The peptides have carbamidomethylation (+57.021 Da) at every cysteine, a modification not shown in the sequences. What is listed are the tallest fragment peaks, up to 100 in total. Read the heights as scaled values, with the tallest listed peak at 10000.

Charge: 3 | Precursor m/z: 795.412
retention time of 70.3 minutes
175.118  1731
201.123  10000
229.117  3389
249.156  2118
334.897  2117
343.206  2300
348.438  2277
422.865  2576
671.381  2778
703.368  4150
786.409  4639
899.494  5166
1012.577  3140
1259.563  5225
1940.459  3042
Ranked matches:
  YLHEMIDDIEILIDEAKPAR - 0.90
Modifications: none | Molecular formula: C106H170N26O34S | Calculated monoisotopic mass: 2383.2093 Da | Intensity explained: 74% | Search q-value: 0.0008 | Organism: Anaerostipes caccae | Measured neutral mass: 2383.214 Da
Identified fragments: 201.12 int ID-28 | 1259.56 b10 | 899.49 y8 | 786.41 y7 | 229.12 int ID | 1012.58 y9 | 671.38 y6 | 343.21 y3 | 249.16 a2 | 175.12 y1

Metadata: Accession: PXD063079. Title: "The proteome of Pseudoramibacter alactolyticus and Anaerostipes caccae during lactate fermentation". Species in the dataset: Anaerostipes caccae and Pseudoramibacter alactolyticus. Conditions of this sample: material: cells; time: mid-exponential phase. The proteins underwent trypsin digestion. Fragmentation: HCD; instrument: Q Exactive.